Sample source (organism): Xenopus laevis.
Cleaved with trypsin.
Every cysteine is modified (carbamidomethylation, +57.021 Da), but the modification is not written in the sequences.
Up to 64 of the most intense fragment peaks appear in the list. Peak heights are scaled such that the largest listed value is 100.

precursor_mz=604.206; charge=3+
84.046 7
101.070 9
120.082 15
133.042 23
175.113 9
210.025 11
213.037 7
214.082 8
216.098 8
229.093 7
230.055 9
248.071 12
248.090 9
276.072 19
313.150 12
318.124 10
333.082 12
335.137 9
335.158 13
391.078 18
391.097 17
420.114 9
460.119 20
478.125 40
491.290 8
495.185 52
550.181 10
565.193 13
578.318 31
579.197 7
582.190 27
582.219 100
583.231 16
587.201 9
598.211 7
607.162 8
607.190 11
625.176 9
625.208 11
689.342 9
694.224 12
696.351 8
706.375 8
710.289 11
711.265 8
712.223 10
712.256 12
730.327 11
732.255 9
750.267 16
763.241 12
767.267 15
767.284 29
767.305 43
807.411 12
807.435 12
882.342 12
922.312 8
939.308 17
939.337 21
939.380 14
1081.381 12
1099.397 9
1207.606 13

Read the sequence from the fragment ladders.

Precursor m/z 604.206 at 3+ works out to 1809.596 Da neutral mass.

The y ladder begins at 19.018 (water plus a proton) and is read from the C-terminus:
y1 175.113: +156.095 = R
y2 335.158: +160.045 = C(+57.02)
y3 495.185: +160.027 = C(+57.02)
y4 582.219: +87.034 = S
y5 710.289: +128.070 = Q
y7 882.342: +172.053 = a gap, perhaps D + G
y9 1099.397: +217.055 = a gap, perhaps C(+57.02) + G
Subtracting the last y ion from MH+: 711.21 = a gap, not read here

In the b series, reading runs from the N-terminus and begins at a proton (1.007):
b2 276.072: +275.065 = a gap, perhaps C(+57.02) + D
b3 391.097: +115.025 = D
b4 478.125: +87.028 = S
b5 625.208: +147.083 = F
b6 712.223: +87.015 = S

These steps get as far as [275.065]DSFS[217.055][172.053]QSCCR, leaving the gaps open.

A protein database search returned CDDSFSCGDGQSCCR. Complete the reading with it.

C[Carbamidomethyl]D accounts for the 275.065 gap (calc. 275.058).
C[Carbamidomethyl]G accounts for the 217.055 gap (calc. 217.052).
DG accounts for the 172.053 gap (calc. 172.048).
The whole peptide comes to 1809.581 Da, against 1809.596 measured.

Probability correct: 0.99
Peak labels: {"y1": 175.113, "y2": 335.158, "y3": 495.185, "y3^2": 248.090, "y4": 582.219, "y5": 710.289, "y6": 767.284, "y7": 882.342, "y8": 939.337, "y9": 1099.397, "y9^2": 550.181, "b2": 276.072, "b3": 391.097, "b4": 478.125, "b5": 625.208, "b6": 712.223, "y2-NH3": 318.124, "y4-NH3": 565.193, "y6-NH3": 750.267, "y8-NH3": 922.312, "y9-H2O": 1081.381, "b4-H2O": 460.119, "b5-H2O": 607.190, "b6-H2O": 694.224, "a1": 133.042, "a2": 248.071, "p-H2O^3": 598.211, "QS internal": 216.098, "Imm-Q-NH3": 84.046, "Imm-Q": 101.070, "Imm-F": 120.082, "y4 13C": 583.231}